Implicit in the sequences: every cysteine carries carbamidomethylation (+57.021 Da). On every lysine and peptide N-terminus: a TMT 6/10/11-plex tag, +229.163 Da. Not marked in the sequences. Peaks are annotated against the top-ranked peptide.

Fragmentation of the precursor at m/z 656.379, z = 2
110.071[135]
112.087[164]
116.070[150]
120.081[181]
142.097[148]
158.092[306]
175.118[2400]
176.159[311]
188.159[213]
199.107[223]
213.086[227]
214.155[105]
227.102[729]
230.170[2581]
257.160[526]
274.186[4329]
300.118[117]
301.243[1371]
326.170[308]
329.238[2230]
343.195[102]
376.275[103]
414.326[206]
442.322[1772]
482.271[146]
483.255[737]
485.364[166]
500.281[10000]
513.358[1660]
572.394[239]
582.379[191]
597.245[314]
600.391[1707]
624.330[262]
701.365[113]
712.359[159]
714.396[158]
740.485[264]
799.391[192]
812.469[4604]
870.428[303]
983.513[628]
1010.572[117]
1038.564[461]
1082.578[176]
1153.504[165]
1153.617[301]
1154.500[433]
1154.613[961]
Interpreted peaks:
175.12: y1 +R
274.19: y2 +V
500.28: y4 +PE
712.36: y6 +PD
799.39: y7 +S
870.43: y8 +A
983.51: y9 +L
329.24: b1 +V
442.32: b2 +L
513.36: b3 +A
600.39: b4 +S
812.47: b6 +PD
1038.56: b8 +PE
158.09: y1-17
257.16: y2-17
482.27: y4-18
483.26: y4-17
582.38: b4-18
301.24: a1
414.33: a2
485.36: a3
572.39: a4
1010.57: a8
199.11: int. PE-28
213.09: int. PD
227.10: int. PE
300.12: int. SPD
326.17: int. PEV
112.09: R-17 immonium
230.17: cleaved tag
Peptide: VLASPDPEVR [very high]
Modifications: only the fixed ones | Molecular formula: C55[13C]4H99N14[15N]O18 | Monoisotopic mass: 1310.7397 Da | Explained intensity: 89% | Bond coverage: 7 of 9 | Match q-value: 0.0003

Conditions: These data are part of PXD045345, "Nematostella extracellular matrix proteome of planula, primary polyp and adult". Material from Nematostella vectensis was analysed. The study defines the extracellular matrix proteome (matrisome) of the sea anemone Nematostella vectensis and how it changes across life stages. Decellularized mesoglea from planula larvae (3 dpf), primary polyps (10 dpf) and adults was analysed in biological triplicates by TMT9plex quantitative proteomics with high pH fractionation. Proteins were subjected to digestion with trypsin. The spectra were recorded on Q Exactive.